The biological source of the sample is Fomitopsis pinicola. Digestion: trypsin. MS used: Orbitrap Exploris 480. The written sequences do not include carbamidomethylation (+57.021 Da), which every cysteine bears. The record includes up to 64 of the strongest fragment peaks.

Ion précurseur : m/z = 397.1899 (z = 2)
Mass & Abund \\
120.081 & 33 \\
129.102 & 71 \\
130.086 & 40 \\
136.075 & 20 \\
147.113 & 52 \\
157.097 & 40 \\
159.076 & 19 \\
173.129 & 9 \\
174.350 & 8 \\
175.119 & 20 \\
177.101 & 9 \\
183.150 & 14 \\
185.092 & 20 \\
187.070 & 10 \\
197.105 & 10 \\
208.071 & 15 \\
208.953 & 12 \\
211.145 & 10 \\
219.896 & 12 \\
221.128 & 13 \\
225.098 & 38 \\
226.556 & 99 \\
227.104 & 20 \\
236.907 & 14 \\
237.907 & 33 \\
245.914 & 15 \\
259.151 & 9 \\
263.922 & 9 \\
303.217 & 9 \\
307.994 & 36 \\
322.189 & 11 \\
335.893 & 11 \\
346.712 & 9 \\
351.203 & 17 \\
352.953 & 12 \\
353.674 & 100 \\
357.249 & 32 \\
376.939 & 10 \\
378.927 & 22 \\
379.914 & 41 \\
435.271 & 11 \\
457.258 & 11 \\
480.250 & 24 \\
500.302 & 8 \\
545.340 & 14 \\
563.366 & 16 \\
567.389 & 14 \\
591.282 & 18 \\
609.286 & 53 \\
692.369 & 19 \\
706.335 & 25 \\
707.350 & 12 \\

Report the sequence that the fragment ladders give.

The neutral mass is 792.365 Da for the 2+ precursor at m/z 397.1899.

y-ion ladder, read starting at the C-terminus, from H2O plus a proton (19.018):
y1 147.113: +128.095 = K
y3 351.203: +204.090 = possibly F + G (order not shown)
y4 480.250: +129.047 = E
y5 609.286: +129.036 = E
y6 706.335: +97.049 = P
Taking the last y ion from MH+ leaves 87.04 = S

Sequence with mass gaps: SPEE(204.090 Da)K.

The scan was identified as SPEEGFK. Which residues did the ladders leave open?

204.090 = GF (calculated 204.090)
Calculated mass 792.365 Da; observed 792.365 Da.

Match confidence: probable
Matched peaks:
120.081	Imm-F
129.102	y1-H2O+
130.086	y1-NH3+
147.113	y1+
157.097	a2+
185.092	b2+
351.203	y3+
353.674	y6++
480.250	y4+
591.282	y5-H2O+
609.286	y5+
706.335	y6+